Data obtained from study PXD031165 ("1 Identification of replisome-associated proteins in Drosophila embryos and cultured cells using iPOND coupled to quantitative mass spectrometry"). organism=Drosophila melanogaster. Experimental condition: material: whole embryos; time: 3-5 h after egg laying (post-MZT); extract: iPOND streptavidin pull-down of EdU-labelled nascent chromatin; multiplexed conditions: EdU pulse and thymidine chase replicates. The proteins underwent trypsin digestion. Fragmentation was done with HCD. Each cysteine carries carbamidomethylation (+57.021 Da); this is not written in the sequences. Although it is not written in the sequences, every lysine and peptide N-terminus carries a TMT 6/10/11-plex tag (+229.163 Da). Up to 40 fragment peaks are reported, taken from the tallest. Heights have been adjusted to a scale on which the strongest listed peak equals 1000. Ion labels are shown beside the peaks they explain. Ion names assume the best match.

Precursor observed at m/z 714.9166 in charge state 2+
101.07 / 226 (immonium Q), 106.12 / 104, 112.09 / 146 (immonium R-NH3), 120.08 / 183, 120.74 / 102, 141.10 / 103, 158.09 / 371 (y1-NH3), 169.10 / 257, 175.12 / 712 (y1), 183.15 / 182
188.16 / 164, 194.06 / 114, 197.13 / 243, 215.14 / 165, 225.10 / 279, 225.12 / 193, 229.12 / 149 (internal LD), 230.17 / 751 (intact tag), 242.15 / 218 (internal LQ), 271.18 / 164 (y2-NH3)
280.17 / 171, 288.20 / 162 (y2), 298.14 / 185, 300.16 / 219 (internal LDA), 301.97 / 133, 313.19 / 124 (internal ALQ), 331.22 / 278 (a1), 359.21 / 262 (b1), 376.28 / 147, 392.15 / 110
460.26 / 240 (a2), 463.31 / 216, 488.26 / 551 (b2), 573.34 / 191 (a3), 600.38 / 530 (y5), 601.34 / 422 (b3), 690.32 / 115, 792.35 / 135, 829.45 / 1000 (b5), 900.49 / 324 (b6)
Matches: {"EEILDALQLR": "high"}
Mods: only the fixed ones | Calculated mass: 1427.8187 Da | Cleavages seen: 7 of 9 | Organism: Drosophila melanogaster | Observed mass: 1427.819 Da